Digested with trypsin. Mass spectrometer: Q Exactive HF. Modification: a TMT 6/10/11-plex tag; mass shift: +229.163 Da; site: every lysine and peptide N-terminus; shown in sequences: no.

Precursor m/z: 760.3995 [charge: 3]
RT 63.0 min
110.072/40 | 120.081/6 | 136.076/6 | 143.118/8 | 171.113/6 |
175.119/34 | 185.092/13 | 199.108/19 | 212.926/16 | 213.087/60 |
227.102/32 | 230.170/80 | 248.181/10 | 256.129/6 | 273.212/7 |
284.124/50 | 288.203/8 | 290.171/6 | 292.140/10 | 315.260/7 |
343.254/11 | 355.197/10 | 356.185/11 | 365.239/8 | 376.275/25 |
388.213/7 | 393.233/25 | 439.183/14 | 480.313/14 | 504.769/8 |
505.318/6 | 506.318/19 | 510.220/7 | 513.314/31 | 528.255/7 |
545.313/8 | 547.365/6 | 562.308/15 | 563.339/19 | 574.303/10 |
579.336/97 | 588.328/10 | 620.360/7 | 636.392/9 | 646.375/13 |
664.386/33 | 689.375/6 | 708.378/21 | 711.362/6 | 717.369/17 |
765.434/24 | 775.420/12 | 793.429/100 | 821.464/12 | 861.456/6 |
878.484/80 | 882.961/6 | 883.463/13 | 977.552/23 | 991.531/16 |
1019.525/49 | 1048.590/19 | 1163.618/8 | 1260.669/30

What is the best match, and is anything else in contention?
YLGTEPEPDAVGLEPGHIR (99%)

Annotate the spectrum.
110.072 -> imm(H); 136.076 -> imm(Y); 143.118 -> int(LG-CO); 171.113 -> int(LG); 175.119 -> y1; 185.092 -> int(PD-CO); 199.108 -> int(EP-CO); 213.087 -> int(PD); 227.102 -> int(EP); 230.170 -> tag ion; 284.124 -> int(PDA); 288.203 -> y2; 290.171 -> y5++; 292.140 -> int(PGH); 365.239 -> a1; 393.233 -> b1; 439.183 -> int(PEPD); 506.318 -> b2; 510.220 -> int(PEPDA); 562.308 -> y5-NH3; 563.339 -> b3; 579.336 -> y5; 636.392 -> a4; 646.375 -> b4-H2O; 664.386 -> b4; 708.378 -> y6; 765.434 -> a5; 775.420 -> b5-H2O; 793.429 -> b5; 821.464 -> y7; 861.456 -> y8-NH3; 878.484 -> y8; 977.552 -> y9; 991.531 -> a7; 1019.525 -> b7; 1048.590 -> y10; 1163.618 -> y11; 1260.669 -> y12

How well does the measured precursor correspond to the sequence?
A theoretical m/z of 760.4005 puts the error at -1.3 ppm.

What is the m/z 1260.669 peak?
m/z 1260.669: y12, the last 12 residues (PDAVGLEPGHIR), charge 1+.

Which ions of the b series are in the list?
b1, b2, b3, b4, b5 and b7.